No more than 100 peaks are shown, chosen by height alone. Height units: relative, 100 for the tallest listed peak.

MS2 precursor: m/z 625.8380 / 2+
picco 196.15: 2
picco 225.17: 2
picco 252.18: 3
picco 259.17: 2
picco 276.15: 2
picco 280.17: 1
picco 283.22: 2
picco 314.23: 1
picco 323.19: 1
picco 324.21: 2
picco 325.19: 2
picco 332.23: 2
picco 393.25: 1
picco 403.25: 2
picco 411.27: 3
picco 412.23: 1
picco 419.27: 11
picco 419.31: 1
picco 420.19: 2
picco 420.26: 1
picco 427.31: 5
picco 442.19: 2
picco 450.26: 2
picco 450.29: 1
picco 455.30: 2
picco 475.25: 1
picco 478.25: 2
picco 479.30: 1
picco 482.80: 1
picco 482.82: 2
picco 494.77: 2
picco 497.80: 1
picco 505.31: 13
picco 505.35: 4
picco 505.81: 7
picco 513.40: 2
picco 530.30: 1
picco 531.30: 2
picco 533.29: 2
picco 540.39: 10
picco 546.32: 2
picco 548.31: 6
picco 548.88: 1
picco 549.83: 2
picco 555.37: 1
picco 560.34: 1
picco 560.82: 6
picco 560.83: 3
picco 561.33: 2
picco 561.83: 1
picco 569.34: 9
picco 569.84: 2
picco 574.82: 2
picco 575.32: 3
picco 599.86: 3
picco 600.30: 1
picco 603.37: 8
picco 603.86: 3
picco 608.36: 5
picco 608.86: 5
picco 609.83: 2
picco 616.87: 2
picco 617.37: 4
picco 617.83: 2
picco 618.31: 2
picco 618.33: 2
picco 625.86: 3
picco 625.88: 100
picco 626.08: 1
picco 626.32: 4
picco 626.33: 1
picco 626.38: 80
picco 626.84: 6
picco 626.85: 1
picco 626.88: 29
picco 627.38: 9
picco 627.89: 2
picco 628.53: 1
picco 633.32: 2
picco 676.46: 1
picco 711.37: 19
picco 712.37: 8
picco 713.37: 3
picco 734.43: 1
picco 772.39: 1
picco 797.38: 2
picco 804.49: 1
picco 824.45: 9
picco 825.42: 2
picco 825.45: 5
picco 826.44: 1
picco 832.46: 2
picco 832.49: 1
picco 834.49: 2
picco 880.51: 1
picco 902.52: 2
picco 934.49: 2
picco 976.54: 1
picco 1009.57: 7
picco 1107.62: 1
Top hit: LQK[+57.0215]IYESQGK, probability 90%
Elemental formula: C55H91N15O18
Calculated monoisotopic mass: 1249.6667 Da
Matched intensity: 23%
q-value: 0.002
Protein match: Glucose-6-phosphate isomerase (PGI1, P12709)
Position in protein: 21-30
Observed mass: 1249.661 Da
Interpreted peaks: 225.17 (b2-NH3); 314.23 (y3-H2O); 332.23 (y3); 419.27 (y4); 427.31 (b3); 505.31 (y8 2+); 530.30 (y5-H2O); 531.30 (y5-NH3); 540.39 (b4); 548.31 (y5); 569.34 (y9 2+); 616.87 (parent-H2O 2+); 711.37 (y6); 712.37 (y6 13C); 804.49 (a6); 824.45 (y7); 825.42 (y7 13C); 832.46 (b6); 902.52 (b7-NH3); 1009.57 (y8)

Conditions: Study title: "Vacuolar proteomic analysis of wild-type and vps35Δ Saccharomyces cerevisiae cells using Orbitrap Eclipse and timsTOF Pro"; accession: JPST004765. Biological source: Saccharomyces cerevisiae. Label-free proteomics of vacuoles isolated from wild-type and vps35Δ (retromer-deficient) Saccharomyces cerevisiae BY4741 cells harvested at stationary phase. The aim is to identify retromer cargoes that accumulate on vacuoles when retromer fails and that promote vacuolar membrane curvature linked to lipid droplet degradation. Recorded for this sample: strain: BY4741; material: isolated vacuoles; genotype: vps35 deletion; time: stationary phase. Peptides were generated by digestion with trypsin. Fragments were measured at unit resolution, so match them within 0.5 m/z.